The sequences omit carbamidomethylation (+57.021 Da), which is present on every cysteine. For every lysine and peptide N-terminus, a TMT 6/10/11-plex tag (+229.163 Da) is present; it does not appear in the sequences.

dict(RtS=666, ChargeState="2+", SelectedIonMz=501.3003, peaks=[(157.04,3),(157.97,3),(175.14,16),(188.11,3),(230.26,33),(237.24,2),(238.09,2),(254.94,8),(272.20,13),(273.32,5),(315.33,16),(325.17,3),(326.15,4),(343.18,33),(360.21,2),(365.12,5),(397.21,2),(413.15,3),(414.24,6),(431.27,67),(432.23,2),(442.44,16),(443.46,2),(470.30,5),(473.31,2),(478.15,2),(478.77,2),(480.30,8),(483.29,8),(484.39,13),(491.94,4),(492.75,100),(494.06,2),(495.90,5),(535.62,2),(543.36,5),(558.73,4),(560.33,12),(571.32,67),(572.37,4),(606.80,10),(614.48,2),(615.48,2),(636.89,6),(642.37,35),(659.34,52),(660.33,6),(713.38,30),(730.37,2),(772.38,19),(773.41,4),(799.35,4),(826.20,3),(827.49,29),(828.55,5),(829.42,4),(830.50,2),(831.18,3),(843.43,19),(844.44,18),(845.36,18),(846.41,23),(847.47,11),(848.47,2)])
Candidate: IVEAANR
Confidence: 0.99
Other contenders: n/a
Modified residues: only the fixed ones
Chemical formula: C40[13C]4H77N12[15N]O13
Monoisotopic mass: 1000.5868 Da
Precursor mass error: -0.8 ppm
Share of listed intensity explained: 63%
From protein: NADH dehydrogenase [ubiquinone] 1 alpha subcomplex assembly factor 2 (Ndufaf2, Q59J78)
Protein's organism: Mus musculus
Order not shown by the fragments: none
Assigned peaks: y1 at 175.14; y3 at 360.21; y4 at 431.27; y5 at 560.33; y6 at 659.34; b1 at 343.18; b2 at 442.44; b3 at 571.32; b4 at 642.37; b5 at 713.38; b6 at 827.49; y1-18 at 157.04; a1 at 315.33; a3 at 543.36; prec-18^2 at 492.75; y4 iso1 at 432.23; b2 iso1 at 443.46; b3 iso1 at 572.37; y6 iso1 at 660.33; b6 iso1 at 828.55

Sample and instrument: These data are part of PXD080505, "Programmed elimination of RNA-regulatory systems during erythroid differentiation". Organisms in this study: Homo sapiens and Mus musculus. Sample conditions: material: sorted blood reticulocytes; method: TMT multiplexed, SPS-MS3 with FAIMS; fraction: BPRP fraction 01. Protease used: trypsin. Method used for fragmentation: CID. Fragment m/z values are accurate only to about 0.5.